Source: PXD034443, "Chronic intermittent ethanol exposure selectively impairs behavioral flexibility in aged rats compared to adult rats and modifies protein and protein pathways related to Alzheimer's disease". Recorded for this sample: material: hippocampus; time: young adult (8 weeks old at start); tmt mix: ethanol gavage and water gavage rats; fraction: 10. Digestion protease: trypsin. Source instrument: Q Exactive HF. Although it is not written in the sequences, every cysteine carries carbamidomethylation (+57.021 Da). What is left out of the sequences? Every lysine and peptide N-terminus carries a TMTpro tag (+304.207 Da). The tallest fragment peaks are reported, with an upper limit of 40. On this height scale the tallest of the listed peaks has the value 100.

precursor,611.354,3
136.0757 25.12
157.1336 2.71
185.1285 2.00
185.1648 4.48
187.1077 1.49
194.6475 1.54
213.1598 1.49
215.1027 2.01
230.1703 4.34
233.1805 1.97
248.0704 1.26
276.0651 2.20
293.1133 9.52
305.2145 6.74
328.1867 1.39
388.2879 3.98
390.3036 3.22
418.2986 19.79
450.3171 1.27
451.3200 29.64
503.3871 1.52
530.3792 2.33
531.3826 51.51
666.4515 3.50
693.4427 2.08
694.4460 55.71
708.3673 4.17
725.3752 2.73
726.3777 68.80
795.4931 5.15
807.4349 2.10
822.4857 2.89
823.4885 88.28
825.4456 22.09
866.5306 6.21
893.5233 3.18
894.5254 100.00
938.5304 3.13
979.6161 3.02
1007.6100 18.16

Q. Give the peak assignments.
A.
894.5254: b5
823.4885: b4
726.3777: y3
694.4460: b3
531.3826: b2
451.3200: y1
136.0757: Y immonium
825.4456: y4
418.2986: b1
1007.6100: b6
293.1133: int. YE
305.2145: intact tag
866.5306: a5
795.4931: a4
185.1648: int. LV-CO
708.3673: y3-H2O
666.4515: a3
390.3036: a1
938.5304: y5
979.6161: a6
157.1336: int. AL-CO
276.0651: int. DC
807.4349: y4-H2O
215.1027: int. VD
185.1285: int. AL
503.3871: a2
213.1598: int. LV
187.1077: int. VD-CO
328.1867: int. LVD
248.0704: int. DC-CO

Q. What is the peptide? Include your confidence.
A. LLYEALVDCK, very strong, 99%